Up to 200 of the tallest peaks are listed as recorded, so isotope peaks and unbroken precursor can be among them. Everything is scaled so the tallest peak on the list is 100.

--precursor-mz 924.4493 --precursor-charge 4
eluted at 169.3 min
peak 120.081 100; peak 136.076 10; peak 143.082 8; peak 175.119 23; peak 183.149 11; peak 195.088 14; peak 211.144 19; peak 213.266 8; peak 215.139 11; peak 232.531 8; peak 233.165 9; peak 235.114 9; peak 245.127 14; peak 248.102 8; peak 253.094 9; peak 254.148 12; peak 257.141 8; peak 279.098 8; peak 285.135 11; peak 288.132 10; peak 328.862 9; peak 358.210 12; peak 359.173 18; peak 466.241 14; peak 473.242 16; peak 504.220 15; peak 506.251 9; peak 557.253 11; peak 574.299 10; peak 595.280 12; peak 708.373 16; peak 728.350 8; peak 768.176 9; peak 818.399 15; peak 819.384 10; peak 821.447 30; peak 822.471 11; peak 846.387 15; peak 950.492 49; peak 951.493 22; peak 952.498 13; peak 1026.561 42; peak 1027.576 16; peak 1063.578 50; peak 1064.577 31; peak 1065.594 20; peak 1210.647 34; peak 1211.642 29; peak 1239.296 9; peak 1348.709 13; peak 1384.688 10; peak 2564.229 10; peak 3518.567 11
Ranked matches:
1. AAFSFQGHPEASPGPHDAAPLFDHFIELIEQYR: 90%
Elemental formula: C171H240N44O49
Calculated monoisotopic mass: 3693.7641 Da
Bond coverage: 10 of 32
Source protein: Carbamoyl phosphate synthase small chain (carA, B4F2U0)
Protein positions: 346-378
Observed mass: 3693.768 Da
Order not shown by the fragments: F3-H8, P9-H24, Q31-Y32
Matched peaks:
175.12 y_1+
466.24 y_3+
595.28 y_4+
708.37 y_5+
821.45 y_6+
950.49 y_7+
1063.58 y_8+
1210.65 y_9+
143.08 b_2+
846.39 b_8+
359.17 b_4-H2O+
818.40 a_8+
183.15 internal PL-CO
195.09 internal GH
211.14 internal PL
253.09 internal HD
257.14 internal HF-CO
285.14 internal HF
358.21 internal PLF
473.24 internal PLFD
504.22 internal PGPHD
120.08 imm F
136.08 imm Y
951.49 y_7+ isotope
952.50 y_7+ 2nd isotope
1064.58 y_8+ isotope
1211.64 y_9+ isotope

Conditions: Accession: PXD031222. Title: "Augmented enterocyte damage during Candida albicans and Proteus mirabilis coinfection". The study covers Candida albicans and Proteus mirabilis HI4320. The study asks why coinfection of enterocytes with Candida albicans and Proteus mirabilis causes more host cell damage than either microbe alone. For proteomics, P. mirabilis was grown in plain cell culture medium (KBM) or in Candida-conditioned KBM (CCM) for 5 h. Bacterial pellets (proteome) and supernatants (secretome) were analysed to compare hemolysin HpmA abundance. Digest: trypsin. Data acquired on Q Exactive HF.